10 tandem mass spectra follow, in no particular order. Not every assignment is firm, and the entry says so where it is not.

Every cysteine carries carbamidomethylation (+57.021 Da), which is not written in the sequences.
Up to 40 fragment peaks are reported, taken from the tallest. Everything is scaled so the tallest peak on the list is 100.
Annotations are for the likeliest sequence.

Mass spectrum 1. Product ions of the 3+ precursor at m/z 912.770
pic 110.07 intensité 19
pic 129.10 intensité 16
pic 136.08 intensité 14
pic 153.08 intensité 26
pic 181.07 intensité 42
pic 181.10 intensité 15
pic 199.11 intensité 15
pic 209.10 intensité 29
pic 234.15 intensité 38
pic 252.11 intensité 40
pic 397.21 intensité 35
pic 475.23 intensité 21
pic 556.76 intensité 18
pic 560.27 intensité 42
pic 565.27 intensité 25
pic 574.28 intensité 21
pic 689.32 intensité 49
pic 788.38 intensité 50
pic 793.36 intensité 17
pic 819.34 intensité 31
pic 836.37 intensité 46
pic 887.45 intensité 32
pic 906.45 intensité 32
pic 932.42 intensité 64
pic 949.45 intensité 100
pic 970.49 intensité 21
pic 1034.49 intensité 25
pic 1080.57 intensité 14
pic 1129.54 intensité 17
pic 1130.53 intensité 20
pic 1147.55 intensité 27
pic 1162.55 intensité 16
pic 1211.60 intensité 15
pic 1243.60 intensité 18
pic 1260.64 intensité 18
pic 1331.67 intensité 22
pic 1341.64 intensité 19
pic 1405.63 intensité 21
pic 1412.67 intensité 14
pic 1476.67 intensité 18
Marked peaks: no assignments
Candidate sequences: none found

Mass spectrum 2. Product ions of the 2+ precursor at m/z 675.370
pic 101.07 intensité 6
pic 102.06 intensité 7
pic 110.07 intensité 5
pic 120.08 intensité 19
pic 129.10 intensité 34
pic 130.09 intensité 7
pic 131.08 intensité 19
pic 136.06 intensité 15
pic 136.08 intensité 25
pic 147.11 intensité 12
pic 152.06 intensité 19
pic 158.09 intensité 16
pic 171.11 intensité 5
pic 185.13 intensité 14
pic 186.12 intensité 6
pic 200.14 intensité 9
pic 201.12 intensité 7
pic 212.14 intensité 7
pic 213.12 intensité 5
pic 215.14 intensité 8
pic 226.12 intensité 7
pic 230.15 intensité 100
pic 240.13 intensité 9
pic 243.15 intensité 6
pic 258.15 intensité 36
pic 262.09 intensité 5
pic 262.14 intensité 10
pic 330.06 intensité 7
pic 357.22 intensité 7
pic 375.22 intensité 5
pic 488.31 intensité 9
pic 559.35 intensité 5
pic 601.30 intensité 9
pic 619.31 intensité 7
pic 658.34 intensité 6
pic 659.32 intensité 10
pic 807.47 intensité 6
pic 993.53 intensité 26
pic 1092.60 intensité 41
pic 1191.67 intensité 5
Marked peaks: no assignments
Candidate sequences: unidentified

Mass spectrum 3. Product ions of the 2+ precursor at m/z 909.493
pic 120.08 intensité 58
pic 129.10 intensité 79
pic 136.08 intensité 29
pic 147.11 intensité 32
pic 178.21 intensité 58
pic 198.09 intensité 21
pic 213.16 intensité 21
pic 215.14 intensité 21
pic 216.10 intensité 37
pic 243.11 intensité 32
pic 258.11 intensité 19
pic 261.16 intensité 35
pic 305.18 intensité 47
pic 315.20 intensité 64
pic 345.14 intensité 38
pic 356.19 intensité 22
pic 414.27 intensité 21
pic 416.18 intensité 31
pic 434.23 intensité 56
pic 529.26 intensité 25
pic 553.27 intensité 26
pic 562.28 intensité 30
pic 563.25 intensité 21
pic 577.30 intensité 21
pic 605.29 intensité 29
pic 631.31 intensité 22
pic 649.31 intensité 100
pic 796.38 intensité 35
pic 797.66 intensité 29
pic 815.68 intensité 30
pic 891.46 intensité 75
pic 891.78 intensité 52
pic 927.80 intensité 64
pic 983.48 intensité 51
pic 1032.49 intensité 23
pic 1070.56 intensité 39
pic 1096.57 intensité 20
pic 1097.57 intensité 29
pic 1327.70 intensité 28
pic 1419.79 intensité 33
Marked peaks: no assignments
Candidate sequences: no confident match

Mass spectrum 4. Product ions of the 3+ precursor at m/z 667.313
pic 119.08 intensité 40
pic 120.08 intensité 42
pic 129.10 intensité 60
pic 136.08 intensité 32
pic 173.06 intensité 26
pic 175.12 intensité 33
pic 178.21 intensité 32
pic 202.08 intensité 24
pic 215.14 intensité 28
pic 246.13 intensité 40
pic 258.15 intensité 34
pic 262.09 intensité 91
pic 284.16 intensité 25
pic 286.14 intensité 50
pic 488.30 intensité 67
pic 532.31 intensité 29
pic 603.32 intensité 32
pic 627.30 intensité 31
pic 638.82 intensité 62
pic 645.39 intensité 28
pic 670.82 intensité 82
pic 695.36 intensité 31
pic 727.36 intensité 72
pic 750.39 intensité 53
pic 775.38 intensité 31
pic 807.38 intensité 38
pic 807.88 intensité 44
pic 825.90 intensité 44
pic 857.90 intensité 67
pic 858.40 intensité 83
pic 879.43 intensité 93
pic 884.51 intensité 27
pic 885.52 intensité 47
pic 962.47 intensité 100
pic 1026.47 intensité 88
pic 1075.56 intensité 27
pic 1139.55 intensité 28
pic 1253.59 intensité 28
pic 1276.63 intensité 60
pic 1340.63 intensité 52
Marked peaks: 175.12 = y_1 +R; 488.30 = y_4 +KNA; 603.32 = y_5 +D; 750.39 = y_6 +F; 879.43 = y_7 +E; 1026.47 = y_8 +M(+15.99); 1139.55 = y_9 +I; 1253.59 = y_10 +N; 627.30 = y_10^2+; 1340.63 = y_11 +S; 670.82 = y_11^2+; 727.36 = y_12^2+ +L; 807.38 = y_13^2+ +C; 857.90 = y_14^2+ +T; 173.06 = b_2 +DG; 286.14 = b_3 +I; 962.47 = y_8-CH4SO; 1075.56 = y_9-CH4SO; 1276.63 = y_11-CH4SO; 638.82 = y_11-CH4SO^2+; 695.36 = y_12-CH4SO^2+; 775.38 = y_13-CH4SO^2+; 825.90 = y_14-CH4SO^2+; 258.15 = a_3; 202.08 = internal SN; 215.14 = internal IT; 262.09 = internal TC; 120.08 = immonium F; 807.88 = y_13^2+ iso1; 858.40 = y_14^2+ iso1
Candidate sequences:
- DGITCLSNIM(+15.99)EFDKNAR	99%
Monoisotopic mass: 1998.9139 Da | Order not fixed by the main ion series: D1-G2, K14-A16

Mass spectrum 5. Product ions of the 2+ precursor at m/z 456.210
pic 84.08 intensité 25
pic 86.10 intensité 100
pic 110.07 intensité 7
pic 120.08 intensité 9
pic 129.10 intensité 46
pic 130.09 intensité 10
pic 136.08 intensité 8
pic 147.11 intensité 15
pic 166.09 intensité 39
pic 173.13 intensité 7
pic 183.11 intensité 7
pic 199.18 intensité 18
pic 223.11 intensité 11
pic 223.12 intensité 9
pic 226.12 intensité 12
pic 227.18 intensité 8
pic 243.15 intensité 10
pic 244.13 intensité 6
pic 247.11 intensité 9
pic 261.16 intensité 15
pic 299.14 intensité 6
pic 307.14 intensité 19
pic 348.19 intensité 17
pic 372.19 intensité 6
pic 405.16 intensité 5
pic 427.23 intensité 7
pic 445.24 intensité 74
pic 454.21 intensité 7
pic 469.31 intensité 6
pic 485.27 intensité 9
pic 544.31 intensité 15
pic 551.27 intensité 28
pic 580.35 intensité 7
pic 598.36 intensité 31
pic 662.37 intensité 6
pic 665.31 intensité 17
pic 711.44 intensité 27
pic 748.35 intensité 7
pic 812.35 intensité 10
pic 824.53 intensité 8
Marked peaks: 147.11 = y_1 +K; 307.14 = y_2 +C; 454.21 = y_3 +F; 551.27 = y_4 +P; 665.31 = y_5 +N; 812.35 = y_6 +M(+15.99); 247.11 = b_2 +VM(+15.99); 129.10 = y_1-H2O; 130.09 = y_1-NH3; 748.35 = y_6-CH4SO; 183.11 = b_2-CH4SO; 84.08 = immonium K-NH3; 120.08 = immonium F
Candidate sequences:
- VM(+15.99)NPFCK	99%
Monoisotopic mass: 910.4041 Da | Order not fixed by the main ion series: none

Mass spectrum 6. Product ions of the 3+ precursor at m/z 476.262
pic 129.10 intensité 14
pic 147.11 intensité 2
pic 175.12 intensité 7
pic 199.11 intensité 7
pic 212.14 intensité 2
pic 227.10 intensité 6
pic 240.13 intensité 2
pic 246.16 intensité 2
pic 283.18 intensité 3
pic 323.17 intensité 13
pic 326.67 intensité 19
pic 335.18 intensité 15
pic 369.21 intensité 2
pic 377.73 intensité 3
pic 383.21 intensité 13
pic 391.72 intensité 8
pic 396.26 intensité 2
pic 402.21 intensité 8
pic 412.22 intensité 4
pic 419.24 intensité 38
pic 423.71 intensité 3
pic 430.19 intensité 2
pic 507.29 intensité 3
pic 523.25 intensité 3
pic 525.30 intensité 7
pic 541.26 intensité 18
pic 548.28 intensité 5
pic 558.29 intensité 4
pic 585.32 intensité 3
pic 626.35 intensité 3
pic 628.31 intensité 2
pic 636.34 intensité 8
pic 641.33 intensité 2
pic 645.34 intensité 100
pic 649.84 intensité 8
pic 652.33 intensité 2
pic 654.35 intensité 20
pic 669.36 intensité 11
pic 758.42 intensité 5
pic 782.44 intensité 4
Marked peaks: no assignments
Candidate sequences: no peptide assigned

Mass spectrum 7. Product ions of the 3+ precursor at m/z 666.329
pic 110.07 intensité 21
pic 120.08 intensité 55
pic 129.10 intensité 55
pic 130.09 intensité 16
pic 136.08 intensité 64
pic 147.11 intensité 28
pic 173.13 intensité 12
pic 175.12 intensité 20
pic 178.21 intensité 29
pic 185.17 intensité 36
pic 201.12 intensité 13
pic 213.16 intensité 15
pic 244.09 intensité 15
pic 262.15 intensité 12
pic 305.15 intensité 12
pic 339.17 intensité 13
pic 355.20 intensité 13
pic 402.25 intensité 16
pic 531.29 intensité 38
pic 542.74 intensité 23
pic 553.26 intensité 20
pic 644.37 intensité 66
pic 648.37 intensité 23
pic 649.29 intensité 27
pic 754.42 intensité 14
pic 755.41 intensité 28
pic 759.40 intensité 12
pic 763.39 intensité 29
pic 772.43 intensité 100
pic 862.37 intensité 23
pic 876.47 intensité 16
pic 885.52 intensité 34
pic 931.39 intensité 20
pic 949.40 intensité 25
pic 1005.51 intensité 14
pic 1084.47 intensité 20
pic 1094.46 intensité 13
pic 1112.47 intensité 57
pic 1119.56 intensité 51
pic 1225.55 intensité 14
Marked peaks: 175.12 = y_1 +R; 402.25 = y_3 +NL; 531.29 = y_4 +E; 644.37 = y_5 +L; 772.43 = y_6 +Q; 885.52 = y_7 +I; 862.37 = b_7; 949.40 = b_8 +S; 1112.47 = b_9 +Y; 1225.55 = b_10 +I; 754.42 = y_6-H2O; 755.41 = y_6-NH3; 931.39 = b_8-H2O; 1094.46 = b_9-H2O; 1084.47 = a_9; 244.09 = internal EN; 120.08 = immonium F; 136.08 = immonium Y
Candidate sequences:
- VNN(+0.98)RDFDSYIQLENLR	60%
- VN(+0.98)NRDFDSYIQLENLR	40%
The peaks do not settle the modification site.

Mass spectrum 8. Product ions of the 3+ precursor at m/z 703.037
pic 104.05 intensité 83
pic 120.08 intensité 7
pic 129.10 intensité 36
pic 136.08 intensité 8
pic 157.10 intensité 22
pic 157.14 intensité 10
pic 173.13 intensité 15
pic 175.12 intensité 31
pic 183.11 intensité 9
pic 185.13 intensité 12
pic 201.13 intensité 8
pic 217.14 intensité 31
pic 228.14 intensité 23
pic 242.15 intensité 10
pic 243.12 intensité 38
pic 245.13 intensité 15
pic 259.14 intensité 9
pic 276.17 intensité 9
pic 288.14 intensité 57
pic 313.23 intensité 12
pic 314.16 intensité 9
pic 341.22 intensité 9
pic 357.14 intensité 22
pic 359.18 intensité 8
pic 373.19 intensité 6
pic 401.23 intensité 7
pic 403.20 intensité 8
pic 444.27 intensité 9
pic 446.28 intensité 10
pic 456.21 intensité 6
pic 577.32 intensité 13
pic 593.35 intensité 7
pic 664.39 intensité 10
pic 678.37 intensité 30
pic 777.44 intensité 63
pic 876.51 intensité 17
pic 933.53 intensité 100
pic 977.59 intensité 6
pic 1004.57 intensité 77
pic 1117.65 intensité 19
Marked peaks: 175.12 = y_1 +R; 276.17 = y_2 +T; 446.28 = y_4 +AV; 577.32 = y_5 +M; 678.37 = y_6 +T; 777.44 = y_7 +V; 876.51 = y_8 +V; 933.53 = y_9 +G; 1004.57 = y_10 +A; 1117.65 = y_11 +L; 259.14 = y_2-NH3; 129.10 = internal GV-CO; 157.10 = internal GV; 157.14 = internal LA-CO; 173.13 = internal VT-CO; 183.11 = internal VT-H2O; 185.13 = internal LA; 201.13 = internal VT; 217.14 = internal ML-CO; 228.14 = internal AGV; 242.15 = internal LAG; 245.13 = internal ML; 288.14 = internal TW; 341.22 = internal LAGV; 401.23 = internal GVML; 403.20 = internal VTMA; 104.05 = immonium M
Candidate sequences:
- (+42.01)-WTWGKGVMLAGVVTMAVTR picked at isotope +2	98%
Monoisotopic mass: 2104.0962 Da | Order not fixed by the main ion series: W1-M8, A16-V17

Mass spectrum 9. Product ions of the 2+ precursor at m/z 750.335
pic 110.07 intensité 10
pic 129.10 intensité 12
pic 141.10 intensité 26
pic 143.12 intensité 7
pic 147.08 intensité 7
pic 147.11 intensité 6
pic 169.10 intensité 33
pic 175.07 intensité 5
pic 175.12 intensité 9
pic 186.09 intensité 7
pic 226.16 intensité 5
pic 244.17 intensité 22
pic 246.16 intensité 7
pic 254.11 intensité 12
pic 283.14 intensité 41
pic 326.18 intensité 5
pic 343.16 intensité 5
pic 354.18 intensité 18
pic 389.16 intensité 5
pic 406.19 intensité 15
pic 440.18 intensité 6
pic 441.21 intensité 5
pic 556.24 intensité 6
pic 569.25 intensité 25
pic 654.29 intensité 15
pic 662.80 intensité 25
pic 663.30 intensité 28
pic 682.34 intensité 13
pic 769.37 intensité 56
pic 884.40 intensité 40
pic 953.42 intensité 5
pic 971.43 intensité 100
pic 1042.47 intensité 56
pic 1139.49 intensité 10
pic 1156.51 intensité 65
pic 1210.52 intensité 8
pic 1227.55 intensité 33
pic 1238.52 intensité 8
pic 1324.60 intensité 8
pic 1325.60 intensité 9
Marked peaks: 175.12 = y_1 +R; 246.16 = y_2 +A; 406.19 = y_3 +C; 569.25 = y_4 +Y; 682.34 = y_5 +L; 769.37 = y_6 +S; 884.40 = y_7 +D; 971.43 = y_8 +S; 1042.47 = y_9 +A; 1156.51 = y_10 +N; 1227.55 = y_11 +A; 662.80 = y_12^2+ +P; 175.07 = b_2 +SS; 343.16 = b_4 +PA; 389.16 = y_3-NH3; 953.42 = y_8-H2O; 1139.49 = y_10-NH3; 1210.52 = y_11-NH3; 654.29 = y_12-NH3^2+; 254.11 = b_3-H2O; 440.18 = b_5-NH3; 147.08 = a_2; 141.10 = internal PA-CO; 169.10 = internal PA; 186.09 = internal AN; 283.14 = internal PAN; 354.18 = internal PANA; 441.21 = internal PANAS; 556.24 = internal PANASD; 663.30 = y_12^2+ iso1
Candidate sequences:
- SSPANASDSLYCAR picked at isotope +1	99%
Monoisotopic mass: 1497.6518 Da | Order not fixed by the main ion series: none

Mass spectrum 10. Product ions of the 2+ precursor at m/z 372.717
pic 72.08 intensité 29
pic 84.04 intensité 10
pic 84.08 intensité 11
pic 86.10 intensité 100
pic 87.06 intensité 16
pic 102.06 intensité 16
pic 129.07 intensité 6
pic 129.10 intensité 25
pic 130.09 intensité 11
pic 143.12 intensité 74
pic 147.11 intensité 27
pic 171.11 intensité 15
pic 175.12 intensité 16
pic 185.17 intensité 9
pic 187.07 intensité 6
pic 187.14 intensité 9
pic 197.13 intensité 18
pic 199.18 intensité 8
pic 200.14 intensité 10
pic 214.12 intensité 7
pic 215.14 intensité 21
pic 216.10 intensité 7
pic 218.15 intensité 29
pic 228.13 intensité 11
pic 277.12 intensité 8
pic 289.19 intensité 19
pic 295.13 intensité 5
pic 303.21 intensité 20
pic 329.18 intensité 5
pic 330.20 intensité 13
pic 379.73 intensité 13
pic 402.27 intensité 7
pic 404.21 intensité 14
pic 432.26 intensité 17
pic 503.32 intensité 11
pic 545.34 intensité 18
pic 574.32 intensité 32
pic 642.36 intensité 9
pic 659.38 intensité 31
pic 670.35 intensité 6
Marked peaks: 147.11 = y_1 +K; 218.15 = y_2 +A; 289.19 = y_3 +A; 404.21 = y_4 +N(+0.98); 228.13 = b_2 +NI; 129.10 = y_1-H2O; 130.09 = y_1-NH3; 87.06 = a_1; 200.14 = a_2; 84.08 = immonium K-NH3; 86.10 = immonium L/I
Candidate sequences:
- NIIN(+0.98)AAK	98%
Monoisotopic mass: 743.4178 Da | Order not fixed by the main ion series: N1-I2

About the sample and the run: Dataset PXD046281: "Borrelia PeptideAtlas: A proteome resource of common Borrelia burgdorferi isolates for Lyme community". In terms of species, the sample is from Borreliella burgdorferi.